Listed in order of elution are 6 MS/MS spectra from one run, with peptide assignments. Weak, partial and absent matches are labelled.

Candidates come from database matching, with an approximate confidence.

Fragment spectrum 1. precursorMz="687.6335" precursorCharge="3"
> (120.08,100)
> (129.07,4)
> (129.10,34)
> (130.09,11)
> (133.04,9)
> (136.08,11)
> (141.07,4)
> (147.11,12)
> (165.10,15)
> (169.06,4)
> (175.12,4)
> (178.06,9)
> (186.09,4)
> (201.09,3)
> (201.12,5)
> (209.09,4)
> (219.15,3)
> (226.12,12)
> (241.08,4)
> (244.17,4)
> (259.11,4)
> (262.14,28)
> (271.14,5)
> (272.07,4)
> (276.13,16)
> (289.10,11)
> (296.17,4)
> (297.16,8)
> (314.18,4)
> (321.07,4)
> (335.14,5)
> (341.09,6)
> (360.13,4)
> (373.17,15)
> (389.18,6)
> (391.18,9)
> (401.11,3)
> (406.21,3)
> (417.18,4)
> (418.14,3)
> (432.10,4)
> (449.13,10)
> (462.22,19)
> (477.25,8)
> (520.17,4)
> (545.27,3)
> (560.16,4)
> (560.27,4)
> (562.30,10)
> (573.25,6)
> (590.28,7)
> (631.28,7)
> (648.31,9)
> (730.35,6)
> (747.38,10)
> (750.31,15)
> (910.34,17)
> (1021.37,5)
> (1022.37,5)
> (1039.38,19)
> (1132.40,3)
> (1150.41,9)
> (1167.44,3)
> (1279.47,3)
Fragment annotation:
- imm(F), 120.08
- y1-18, 129.10
- y2, 262.14
- y4, 462.22
- y8, 1039.38
- y7, 910.34
- FQ internal, 276.13
- y6, 750.31
- y3-18, 373.17
- y1, 147.11
- C[Carbamidomethyl]Q internal, 289.10
- imm(Y), 136.08
- y1-17, 130.09
- C[Carbamidomethyl]C[Carbamidomethyl]Q internal, 449.13
- b7, 747.38
- imm(C(cam)), 133.04
- y9-17, 1150.41
- b6, 648.31
- y3, 391.18
- b4, 477.25
- b3-17, 297.16
- b6-17, 631.28
- y5, 590.28
- b7-17, 730.35
- y5-17, 573.25
- y8-18 iso1, 1022.37
- y8-18, 1021.37
- YNG internal, 335.14
- NGV internal, 271.14
- b2, 186.09
- C[Carbamidomethyl]C[Carbamidomethyl] internal, 321.07
- C[Carbamidomethyl]C[Carbamidomethyl]QA internal, 520.17
- b2-17, 169.06
- C[Carbamidomethyl]QA internal, 360.13
- b3, 314.18
- b3-18, 296.17
- NKY internal, 406.21
- QEC[Carbamidomethyl] internal, 418.14
- y9, 1167.44
- AE internal, 201.09
Putative peptide: ANKYNGVFQEC[Carbamidomethyl]C[Carbamidomethyl]QAEDK (prob. 99%)

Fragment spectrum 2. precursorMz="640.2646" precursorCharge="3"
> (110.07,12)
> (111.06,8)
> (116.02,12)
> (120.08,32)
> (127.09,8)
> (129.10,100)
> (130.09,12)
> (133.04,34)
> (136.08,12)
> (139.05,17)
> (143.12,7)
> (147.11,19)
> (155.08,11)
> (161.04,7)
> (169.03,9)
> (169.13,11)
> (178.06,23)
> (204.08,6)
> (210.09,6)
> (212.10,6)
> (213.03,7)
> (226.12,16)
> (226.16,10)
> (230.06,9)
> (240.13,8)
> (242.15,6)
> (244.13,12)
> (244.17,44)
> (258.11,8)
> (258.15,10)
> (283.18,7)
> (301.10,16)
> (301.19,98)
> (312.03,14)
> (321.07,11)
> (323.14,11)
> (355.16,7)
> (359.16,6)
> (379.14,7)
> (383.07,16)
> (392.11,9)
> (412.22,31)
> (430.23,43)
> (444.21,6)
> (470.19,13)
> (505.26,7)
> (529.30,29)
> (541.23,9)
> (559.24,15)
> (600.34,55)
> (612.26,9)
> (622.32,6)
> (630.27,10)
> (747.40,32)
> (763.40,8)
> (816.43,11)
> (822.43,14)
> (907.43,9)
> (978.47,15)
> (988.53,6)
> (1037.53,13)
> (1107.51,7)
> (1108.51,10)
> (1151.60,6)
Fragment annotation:
- y1-18, 129.10
- y3, 301.19
- y6, 600.34
- y2, 244.17
- y4, 430.23
- a1, 133.04
- imm(F), 120.08
- y7, 747.40
- y4-18, 412.22
- y5, 529.30
- y1, 147.11
- b3, 383.07
- y9, 978.47
- b2, 312.03
- DK internal, 244.13
- y1-17, 130.09
- GP internal, 155.08
- y2-18, 226.16
- KE internal, 258.15
- y8, 907.43
- KE-18 internal, 240.13
- GP-28 internal, 127.09
- AAD internal, 258.11
- y10, 1107.51
- AC[Carbamidomethyl]F internal, 379.14
- y3-18, 283.18
- DKEA internal, 444.21
- DDK internal, 359.16
Putative peptide: C[Carbamidomethyl]C[Trioxidation]AADDKEAC[Carbamidomethyl]FAVEGPK (prob. 90%)

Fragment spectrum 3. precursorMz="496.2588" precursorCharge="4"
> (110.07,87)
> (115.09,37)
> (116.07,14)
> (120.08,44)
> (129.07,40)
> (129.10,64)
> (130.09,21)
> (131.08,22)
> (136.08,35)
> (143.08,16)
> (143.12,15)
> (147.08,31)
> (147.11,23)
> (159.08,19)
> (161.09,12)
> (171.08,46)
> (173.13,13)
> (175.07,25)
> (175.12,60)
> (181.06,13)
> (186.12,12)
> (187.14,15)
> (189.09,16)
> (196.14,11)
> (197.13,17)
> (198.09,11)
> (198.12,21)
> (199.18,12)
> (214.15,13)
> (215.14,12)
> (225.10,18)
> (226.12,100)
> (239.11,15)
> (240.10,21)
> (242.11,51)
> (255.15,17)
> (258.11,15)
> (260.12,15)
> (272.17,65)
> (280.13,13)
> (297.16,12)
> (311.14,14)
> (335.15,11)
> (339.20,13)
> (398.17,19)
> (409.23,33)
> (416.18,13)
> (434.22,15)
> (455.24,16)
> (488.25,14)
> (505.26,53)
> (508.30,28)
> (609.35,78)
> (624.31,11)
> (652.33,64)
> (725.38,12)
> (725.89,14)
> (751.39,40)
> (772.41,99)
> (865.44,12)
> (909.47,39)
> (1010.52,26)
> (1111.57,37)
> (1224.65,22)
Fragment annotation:
- PQ internal, 226.12
- y6, 772.41
- imm(H), 110.07
- y5, 609.35
- y2, 272.17
- y1, 175.12
- TSA-18 internal, 242.11
- ST-18 internal, 171.08
- y7, 909.47
- y9, 1111.57
- imm(Y), 136.08
- y3, 409.23
- a2, 147.08
- y4, 508.30
- y8, 1010.52
- b2, 175.07
- y10, 1224.65
- SA-28 internal, 131.08
- PQ-28 internal, 198.12
- SA internal, 159.08
- y2-17, 255.15
- VP internal, 197.13
- ST internal, 189.09
- y7^2, 455.24
- b3-18, 258.11
- TH internal, 239.11
- IT-28 internal, 187.14
- TSA internal, 260.12
- y12^2 iso1, 725.89
- PQI internal, 339.20
- b5-18, 416.18
- IT internal, 215.14
- y12^2, 725.38
- ST-28 internal, 161.09
Putative peptide: SSTSAVPQITTHYTVHPR (prob. 99%)

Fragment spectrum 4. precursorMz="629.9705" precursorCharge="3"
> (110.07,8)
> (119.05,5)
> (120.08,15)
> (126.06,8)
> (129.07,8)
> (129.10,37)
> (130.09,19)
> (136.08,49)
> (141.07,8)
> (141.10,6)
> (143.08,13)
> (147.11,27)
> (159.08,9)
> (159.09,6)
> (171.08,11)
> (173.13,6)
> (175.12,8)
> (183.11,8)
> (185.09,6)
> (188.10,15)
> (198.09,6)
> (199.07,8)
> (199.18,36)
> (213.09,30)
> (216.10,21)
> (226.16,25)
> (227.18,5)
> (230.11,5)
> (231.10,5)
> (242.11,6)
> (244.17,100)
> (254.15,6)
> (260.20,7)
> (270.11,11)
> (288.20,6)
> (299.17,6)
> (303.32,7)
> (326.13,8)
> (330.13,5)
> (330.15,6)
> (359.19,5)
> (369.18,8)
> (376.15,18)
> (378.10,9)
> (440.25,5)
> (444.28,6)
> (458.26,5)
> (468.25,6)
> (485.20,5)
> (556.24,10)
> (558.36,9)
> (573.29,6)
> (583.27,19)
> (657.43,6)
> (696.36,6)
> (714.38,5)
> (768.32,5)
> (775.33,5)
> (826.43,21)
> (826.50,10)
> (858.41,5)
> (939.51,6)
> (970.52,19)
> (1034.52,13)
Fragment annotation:
- y2, 244.17
- imm(Y), 136.08
- y1-18, 129.10
- y1, 147.11
- y2-18, 226.16
- b2, 216.10
- y8, 826.43
- y1-17, 130.09
- PDY internal, 376.15
- a2, 188.10
- b6-18, 556.24
- b2-17, 199.07
- AT[Dehydrated]VD internal, 369.18
- y9, 939.51
- b2-18, 198.09
- y5, 573.29
- AT[Dehydrated]V internal, 254.15
- DVD internal, 330.13
- y3, 359.19
- y4-18, 440.25
- b8-18, 768.32
- y4, 458.26
- b5-18, 485.20
Putative peptide: NTGTEAPDYLAT[Dehydrated]VDVDPK (prob. 75%)

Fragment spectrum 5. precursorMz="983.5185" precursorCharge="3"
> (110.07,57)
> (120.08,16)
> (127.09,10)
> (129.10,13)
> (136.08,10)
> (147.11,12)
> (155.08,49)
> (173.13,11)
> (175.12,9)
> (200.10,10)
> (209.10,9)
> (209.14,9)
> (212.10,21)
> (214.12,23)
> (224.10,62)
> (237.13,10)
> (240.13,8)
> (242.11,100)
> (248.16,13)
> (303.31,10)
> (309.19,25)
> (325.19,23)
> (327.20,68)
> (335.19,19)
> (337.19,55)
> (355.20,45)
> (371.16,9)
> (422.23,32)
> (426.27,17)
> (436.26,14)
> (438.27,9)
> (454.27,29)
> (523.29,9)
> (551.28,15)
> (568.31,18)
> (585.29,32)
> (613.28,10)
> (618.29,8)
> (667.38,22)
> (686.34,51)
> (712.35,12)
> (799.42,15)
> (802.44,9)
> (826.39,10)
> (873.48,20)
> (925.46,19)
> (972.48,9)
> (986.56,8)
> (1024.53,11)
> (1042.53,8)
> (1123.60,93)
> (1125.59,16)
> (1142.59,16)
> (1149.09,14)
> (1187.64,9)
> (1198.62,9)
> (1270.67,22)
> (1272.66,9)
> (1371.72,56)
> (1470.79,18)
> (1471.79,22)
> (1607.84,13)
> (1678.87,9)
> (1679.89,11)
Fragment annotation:
- PGS internal, 242.11
- y10, 1123.60
- IVN internal, 327.20
- PGS-18 internal, 224.10
- imm(H), 110.07
- y12, 1371.72
- y6, 686.34
- PGSI internal, 355.20
- y5, 585.29
- y4, 422.23
- PGSIV internal, 454.27
- PNL internal, 325.19
- y13 iso1, 1471.79
- y3, 335.19
- y13, 1470.79
- PGSIVN internal, 568.31
- IVNV internal, 426.27
- imm(F), 120.08
- y7, 799.42
- y14, 1607.84
- y1-18, 129.10
- y2, 248.16
- y1, 147.11
- b17 iso1, 1679.89
- imm(Y), 136.08
- b2, 200.10
- PNLI internal, 438.27
- b17, 1678.87
Putative peptide: [Carbamyl]-GVPGSIVNVSSMVAHVTFPNLITYSSTK (prob. 70%)

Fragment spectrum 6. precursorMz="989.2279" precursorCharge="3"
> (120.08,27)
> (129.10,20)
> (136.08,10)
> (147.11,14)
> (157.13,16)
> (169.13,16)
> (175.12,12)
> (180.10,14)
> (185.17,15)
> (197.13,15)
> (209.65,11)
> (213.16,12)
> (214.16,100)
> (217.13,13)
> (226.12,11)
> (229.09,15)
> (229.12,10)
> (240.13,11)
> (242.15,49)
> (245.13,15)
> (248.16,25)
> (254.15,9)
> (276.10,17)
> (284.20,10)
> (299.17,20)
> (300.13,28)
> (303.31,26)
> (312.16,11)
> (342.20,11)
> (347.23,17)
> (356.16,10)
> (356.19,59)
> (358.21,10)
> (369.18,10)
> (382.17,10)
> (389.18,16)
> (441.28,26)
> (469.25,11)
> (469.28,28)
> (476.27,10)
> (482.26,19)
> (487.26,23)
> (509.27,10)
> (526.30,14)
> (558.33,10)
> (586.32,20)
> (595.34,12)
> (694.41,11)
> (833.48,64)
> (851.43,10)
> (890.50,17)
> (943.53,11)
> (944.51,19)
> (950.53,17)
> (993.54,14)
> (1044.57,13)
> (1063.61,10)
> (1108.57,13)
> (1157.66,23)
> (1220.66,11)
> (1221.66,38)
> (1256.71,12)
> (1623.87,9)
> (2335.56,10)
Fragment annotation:
- a2, 214.16
- y7, 833.48
- b4, 356.19
- b2, 242.15
- y10, 1221.66
- b5, 469.28
- NNA internal, 300.13
- imm(F), 120.08
- a5, 441.28
- y2, 248.16
- y10-64, 1157.66
- PFLE internal, 487.26
- PFLEV internal, 586.32
- b3, 299.17
- y1-18, 129.10
- y8-17, 944.51
- b10, 950.53
- M[Oxidation]Q internal, 276.10
- y3, 347.23
- PV-28 internal, 169.13
- IM[Oxidation]Q internal, 389.18
- PF internal, 245.13
- PV internal, 197.13
- LV-28 internal, 185.17
- NN internal, 229.09
- b6, 526.30
- y1, 147.11
- y9-64, 1044.57
- PF-28 internal, 217.13
- y9, 1108.57
- LV internal, 213.16
- QP internal, 226.12
- PVD internal, 312.16
- y8-18, 943.53
- DLL internal, 342.20
- PFL internal, 358.21
- y4, 476.27
- b11, 1063.61
- GPVD internal, 369.18
- DL internal, 229.12
- ALV internal, 284.20
- GPV internal, 254.15
Putative peptide: [Carbamidomethyl]-ALGGIGPVDLLVNNAALVIM[Oxidation]QPFLEVTK (prob. 75%)

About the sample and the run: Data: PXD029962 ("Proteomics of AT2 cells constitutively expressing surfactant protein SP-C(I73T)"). Taxon: Mus musculus. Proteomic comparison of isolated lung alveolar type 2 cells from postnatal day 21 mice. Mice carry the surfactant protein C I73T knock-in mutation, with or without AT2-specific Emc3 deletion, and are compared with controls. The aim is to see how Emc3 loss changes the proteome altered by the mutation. The sample: strain: C57BL/6J; material: isolated lung alveolar type 2 cells; genotype: wild type (WT/CreERT). Peptides were produced with trypsin as the protease. Tandem mass spectra were obtained on Q Exactive HF by means of HCD fragmentation.